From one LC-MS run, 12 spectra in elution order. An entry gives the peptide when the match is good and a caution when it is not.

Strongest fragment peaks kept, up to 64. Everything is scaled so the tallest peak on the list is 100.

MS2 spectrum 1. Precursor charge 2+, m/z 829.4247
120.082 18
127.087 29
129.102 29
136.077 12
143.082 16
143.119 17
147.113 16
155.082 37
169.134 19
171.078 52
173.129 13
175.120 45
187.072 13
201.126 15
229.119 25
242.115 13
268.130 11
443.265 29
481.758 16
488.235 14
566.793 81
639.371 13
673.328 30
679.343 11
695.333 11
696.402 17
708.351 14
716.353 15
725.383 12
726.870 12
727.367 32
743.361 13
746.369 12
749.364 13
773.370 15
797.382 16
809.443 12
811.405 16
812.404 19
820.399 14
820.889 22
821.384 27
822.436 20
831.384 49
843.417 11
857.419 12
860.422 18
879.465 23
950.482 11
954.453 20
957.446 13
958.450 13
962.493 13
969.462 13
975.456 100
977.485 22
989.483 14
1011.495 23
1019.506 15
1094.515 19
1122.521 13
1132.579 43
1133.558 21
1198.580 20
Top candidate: no confident match

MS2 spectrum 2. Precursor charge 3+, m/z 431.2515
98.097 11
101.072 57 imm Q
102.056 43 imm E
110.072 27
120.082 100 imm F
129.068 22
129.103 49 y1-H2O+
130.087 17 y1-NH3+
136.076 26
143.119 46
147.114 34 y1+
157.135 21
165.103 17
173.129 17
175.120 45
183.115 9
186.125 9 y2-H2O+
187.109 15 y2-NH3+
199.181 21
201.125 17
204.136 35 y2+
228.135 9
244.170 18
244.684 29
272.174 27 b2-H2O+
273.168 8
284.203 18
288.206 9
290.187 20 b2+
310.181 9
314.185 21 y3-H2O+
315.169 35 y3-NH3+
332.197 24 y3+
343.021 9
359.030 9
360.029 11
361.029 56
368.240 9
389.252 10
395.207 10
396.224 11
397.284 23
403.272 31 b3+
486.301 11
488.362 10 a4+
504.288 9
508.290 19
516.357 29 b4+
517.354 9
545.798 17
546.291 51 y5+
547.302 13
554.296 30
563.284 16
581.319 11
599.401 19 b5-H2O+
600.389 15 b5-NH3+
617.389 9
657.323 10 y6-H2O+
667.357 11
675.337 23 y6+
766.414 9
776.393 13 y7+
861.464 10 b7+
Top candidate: FK[Methyl]LITEDVQGK 0.90

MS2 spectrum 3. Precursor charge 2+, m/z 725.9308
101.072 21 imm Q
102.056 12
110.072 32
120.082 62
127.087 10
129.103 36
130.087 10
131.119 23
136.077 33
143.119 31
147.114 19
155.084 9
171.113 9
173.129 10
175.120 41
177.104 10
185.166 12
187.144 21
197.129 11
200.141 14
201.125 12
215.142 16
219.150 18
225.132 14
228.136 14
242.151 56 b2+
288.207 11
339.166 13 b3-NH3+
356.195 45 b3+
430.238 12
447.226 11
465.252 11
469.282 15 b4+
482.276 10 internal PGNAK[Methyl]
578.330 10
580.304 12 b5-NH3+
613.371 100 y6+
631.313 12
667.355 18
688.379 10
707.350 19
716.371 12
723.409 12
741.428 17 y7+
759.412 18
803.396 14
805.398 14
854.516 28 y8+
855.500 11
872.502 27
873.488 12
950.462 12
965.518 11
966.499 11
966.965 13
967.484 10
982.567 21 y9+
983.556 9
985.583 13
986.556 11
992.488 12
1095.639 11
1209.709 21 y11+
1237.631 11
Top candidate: LQNLQLQPGNAK[Methyl]L 0.80 or another sequence or form 0.20

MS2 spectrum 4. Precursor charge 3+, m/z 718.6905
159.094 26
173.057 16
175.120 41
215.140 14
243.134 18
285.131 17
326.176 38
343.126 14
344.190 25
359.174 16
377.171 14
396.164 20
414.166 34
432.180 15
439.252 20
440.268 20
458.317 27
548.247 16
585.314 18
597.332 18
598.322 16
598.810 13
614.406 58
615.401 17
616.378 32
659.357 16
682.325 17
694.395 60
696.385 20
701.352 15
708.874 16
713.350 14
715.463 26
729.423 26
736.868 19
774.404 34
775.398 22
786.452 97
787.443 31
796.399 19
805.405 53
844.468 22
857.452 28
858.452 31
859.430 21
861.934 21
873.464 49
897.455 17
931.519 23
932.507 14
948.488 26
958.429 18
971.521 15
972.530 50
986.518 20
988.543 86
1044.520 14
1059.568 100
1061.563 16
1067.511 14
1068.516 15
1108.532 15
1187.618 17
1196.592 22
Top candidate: unknown

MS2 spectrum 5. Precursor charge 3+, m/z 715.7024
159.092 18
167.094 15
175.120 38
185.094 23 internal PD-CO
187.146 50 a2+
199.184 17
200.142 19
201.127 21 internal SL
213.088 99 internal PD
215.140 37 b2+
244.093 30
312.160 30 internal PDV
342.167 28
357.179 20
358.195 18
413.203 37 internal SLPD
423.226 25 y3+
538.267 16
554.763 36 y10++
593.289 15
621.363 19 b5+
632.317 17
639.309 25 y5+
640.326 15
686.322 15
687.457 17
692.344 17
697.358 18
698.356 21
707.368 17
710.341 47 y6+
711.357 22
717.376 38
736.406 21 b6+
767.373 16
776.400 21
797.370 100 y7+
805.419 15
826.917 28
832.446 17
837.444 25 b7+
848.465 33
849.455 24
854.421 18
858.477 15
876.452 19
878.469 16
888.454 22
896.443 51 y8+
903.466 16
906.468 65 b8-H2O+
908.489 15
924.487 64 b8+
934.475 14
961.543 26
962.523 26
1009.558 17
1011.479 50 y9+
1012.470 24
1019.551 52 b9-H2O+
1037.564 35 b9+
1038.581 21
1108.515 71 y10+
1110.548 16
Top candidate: TIVLH[Carbamidomethyl]DTSLPDVSATDFEK 0.65 or TIVLHD[Carbamidomethyl]TSLPDVSATDFEK 0.05 or another sequence or form 0.30
The doubt is over which residue is modified.

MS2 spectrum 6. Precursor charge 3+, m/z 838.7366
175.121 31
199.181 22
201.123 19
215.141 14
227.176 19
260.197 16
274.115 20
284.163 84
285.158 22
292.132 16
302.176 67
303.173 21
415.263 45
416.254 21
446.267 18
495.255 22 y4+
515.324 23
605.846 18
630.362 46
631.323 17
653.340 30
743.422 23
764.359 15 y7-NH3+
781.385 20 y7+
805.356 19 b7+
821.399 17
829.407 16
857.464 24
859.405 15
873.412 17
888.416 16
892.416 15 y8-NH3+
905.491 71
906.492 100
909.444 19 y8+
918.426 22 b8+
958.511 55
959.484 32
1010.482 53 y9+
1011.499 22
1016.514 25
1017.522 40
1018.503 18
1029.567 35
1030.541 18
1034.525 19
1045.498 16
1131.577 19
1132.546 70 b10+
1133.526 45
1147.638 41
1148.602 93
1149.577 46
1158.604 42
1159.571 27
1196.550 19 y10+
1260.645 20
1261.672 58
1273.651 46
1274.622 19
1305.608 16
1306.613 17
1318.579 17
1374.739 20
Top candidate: NFNK[Methyl]DGDLVDWWTQQSASNFK 0.25 or NFNKD[Methyl]GDLVDWWTQQSASNFK 0.05 or NFNKDGD[Methyl]LVDWWTQQSASNFK 0.05 or another sequence or form 0.65
The doubt is over which residue is modified.

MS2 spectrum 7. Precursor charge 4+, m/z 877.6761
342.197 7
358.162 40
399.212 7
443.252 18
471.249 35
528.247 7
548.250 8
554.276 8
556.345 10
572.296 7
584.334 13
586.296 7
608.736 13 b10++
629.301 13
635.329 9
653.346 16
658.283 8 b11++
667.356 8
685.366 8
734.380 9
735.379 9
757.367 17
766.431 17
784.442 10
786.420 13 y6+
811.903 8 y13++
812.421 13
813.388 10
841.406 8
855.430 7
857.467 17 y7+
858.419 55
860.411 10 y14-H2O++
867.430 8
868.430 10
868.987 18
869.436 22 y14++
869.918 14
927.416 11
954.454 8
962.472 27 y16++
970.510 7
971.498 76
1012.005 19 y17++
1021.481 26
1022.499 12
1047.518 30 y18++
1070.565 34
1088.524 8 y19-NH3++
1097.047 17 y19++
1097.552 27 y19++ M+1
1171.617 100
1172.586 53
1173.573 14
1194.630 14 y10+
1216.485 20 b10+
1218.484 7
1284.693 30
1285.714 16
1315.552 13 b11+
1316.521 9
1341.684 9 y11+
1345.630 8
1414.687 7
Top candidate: ANEFHDVNC[Carbamidomethyl]EVVAVSVDSH[Carbamidomethyl]FSHLAWINTPR 0.35 or another sequence or form 0.65

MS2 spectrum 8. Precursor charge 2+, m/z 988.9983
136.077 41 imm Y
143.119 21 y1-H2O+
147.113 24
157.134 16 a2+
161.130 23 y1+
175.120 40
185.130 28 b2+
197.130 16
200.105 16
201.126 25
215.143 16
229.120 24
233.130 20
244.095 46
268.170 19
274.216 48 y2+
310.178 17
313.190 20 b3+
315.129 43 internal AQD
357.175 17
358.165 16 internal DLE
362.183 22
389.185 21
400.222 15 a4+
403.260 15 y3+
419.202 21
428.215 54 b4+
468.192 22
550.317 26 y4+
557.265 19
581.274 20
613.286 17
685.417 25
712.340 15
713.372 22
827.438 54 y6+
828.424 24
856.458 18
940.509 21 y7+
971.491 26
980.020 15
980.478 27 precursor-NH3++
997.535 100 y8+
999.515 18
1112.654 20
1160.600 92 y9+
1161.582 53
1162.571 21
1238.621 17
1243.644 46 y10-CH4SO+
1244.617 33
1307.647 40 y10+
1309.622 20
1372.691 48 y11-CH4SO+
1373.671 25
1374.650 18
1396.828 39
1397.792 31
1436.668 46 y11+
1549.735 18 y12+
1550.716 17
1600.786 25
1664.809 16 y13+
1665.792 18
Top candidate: IAQDLEM[Oxidation]YGINYFEIK[Methyl] 0.85 or another sequence or form 0.15

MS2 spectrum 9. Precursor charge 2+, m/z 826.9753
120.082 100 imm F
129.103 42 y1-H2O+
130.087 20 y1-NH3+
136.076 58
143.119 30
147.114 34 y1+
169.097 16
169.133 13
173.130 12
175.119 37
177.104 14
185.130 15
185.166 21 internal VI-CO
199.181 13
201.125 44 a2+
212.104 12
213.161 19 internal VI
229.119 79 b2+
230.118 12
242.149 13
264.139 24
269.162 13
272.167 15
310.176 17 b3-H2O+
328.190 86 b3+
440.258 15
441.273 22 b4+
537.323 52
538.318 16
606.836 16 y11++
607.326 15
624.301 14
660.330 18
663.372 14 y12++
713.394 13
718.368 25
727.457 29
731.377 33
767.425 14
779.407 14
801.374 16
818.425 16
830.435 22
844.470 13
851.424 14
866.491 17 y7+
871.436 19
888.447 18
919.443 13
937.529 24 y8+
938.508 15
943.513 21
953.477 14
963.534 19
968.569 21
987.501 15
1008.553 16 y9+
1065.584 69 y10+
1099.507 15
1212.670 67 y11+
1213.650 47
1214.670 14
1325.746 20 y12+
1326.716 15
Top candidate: EVVIFGAASELFTK[Methyl]K 0.65 or EVVIFGAASE[Methyl]LFTKK 0.25 or another sequence or form 0.10
The doubt is over which residue is modified.

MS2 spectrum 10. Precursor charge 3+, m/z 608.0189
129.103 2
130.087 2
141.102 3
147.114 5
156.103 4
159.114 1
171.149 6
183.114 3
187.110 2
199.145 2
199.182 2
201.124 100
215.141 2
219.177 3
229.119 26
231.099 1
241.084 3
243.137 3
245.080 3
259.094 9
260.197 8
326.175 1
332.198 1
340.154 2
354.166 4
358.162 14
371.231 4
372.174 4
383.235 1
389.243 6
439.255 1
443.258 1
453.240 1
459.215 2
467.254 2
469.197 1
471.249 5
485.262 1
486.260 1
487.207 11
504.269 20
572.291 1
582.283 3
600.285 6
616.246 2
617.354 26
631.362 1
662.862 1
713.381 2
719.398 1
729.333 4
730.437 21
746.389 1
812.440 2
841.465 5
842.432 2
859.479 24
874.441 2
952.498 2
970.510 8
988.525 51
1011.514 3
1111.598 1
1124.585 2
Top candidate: none found

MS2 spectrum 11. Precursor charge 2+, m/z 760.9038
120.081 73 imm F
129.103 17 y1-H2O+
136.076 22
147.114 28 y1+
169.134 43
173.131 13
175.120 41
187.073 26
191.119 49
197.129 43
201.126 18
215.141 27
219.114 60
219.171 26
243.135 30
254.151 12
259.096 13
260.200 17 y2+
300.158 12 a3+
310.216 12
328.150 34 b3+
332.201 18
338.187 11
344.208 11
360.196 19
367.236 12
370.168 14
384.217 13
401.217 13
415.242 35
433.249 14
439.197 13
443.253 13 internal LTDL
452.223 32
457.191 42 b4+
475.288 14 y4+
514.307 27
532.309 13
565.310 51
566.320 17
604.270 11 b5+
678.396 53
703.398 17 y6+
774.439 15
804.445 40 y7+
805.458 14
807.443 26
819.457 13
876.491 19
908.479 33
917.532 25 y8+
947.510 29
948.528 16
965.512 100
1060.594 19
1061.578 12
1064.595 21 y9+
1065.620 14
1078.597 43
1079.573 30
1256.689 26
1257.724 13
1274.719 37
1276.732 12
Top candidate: [Formyl]-IGEEFLTDLSQLK 0.85 or another sequence or form 0.15

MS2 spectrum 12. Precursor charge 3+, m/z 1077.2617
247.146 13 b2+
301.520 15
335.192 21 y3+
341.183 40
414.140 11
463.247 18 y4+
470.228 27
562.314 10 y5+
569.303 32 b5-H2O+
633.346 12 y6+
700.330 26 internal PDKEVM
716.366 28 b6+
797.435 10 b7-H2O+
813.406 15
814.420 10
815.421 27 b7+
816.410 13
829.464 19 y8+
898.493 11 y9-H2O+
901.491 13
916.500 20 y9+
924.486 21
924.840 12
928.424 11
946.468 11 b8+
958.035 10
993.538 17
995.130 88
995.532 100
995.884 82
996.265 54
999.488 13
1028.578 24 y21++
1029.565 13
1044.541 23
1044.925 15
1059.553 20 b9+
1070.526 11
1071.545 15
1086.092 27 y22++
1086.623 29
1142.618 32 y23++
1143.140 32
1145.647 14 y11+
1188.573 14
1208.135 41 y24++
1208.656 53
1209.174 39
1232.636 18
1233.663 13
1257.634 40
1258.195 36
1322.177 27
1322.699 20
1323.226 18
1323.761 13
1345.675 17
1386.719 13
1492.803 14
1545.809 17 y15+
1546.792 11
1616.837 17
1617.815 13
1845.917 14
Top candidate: VFPDKEVMLDAALALAAEISSK[Methyl]SPVAVQSTK 0.35 or another sequence or form 0.65

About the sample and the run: Derived from Homo sapiens. The sample: material: kidney biopsy, formalin-fixed paraffin-embedded; clinical group: focal segmental glomerulosclerosis (children). enzyme=trypsin. How were the spectra acquired? On Q Exactive HF, using HCD.